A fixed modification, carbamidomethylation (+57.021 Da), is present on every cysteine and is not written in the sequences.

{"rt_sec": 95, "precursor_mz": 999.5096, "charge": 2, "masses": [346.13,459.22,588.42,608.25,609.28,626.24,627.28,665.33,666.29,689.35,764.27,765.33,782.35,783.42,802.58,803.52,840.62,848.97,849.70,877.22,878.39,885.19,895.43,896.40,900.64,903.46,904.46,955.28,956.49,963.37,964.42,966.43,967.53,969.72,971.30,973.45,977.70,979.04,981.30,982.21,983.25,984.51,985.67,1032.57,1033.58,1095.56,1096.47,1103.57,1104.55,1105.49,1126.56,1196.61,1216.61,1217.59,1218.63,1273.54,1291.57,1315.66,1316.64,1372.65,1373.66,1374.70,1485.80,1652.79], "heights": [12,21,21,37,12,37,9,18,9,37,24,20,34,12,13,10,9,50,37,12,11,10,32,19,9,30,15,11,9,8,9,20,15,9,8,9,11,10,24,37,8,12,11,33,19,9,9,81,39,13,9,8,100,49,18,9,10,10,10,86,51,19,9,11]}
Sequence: EGDPNIGVIAETLTELGNR 50%; EGDPNLGVIAETLTELGNR 50%
The sequence fits with Ile and with Leu.
Precursor neutral mass: 1997.005 Da
Interpreted peaks, taking the likeliest candidate: 346.13: y(3) +GNR, 459.22: y(4) +L, 588.42: y(5) +E, 689.35: y(6) +T, 903.46: y(8) +TL, 1032.57: y(9) +E, 1103.57: y(10) +A, 1216.61: y(11) +I, 1315.66: y(12) +V, 1372.65: y(13) +G, 1485.80: y(14) +I, 848.97: y(16)^2 +PN, 626.24: b(6), 782.35: b(8) +GV, 895.43: b(9) +I, 966.43: b(10) +A, 1095.56: b(11) +E, 1196.61: b(12) +T, 1652.79: b(16), 608.25: b(6)-H2O, 665.33: b(7)-H2O, 764.27: b(8)-H2O, 1291.57: b(13)-H2O, 627.28: b(6)+i, 783.42: b(8)+i, 896.40: b(9)+i, 904.46: y(8)+i, 967.53: b(10)+i, 1033.58: y(9)+i, 1104.55: y(10)+i, 1217.59: y(11)+i, 1316.64: y(12)+i, 1373.66: y(13)+i

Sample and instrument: The digesting enzyme was trypsin. Instrument = LTQ Orbitrap Velos. MS2 resolution: low (0.5 m/z tolerance).